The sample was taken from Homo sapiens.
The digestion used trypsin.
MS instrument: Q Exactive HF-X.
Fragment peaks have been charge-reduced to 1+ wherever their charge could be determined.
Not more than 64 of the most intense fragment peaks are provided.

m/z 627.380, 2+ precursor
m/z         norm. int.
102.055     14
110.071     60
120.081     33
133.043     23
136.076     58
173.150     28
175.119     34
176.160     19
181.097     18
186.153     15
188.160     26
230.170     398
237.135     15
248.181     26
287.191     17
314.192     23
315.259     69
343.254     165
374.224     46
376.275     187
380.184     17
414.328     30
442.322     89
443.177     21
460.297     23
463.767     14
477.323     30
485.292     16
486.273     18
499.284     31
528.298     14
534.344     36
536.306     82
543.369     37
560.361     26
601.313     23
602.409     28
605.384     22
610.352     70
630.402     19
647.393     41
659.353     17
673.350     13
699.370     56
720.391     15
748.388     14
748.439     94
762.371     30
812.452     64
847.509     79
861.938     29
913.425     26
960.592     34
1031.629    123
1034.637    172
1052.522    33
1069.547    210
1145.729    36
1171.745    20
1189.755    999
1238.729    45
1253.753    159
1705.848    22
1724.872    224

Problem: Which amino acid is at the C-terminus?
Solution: Lysine, symbol K.

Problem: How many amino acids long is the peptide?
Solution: A total of 7 residues.

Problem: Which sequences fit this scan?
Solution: (tmt)-LVTSM(ox)TK(tmt)
Confidence in the match: 0.99
Runners-up: none close

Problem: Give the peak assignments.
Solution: tag ion = 230.170, a1 = 315.259, b1 = 343.254, y1 = 376.275, a2 = 414.328, b2 = 442.322, y2-NH3 = 460.297, y2 = 477.323, b3 = 543.369, y3-CH4SO = 560.361, a4 = 602.409, b4 = 630.402, y4-CH4SO = 647.393, y5-CH4SO = 748.439, y6-CH4SO = 847.509, parent = 1253.753

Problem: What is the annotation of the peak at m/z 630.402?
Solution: At m/z 630.402 the ion is b4, which denotes the first 4 residues (LVTS), charge 1+.

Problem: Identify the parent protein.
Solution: Laminin subunit beta-3 (LAMB3, Q13751), residues 1028 to 1034.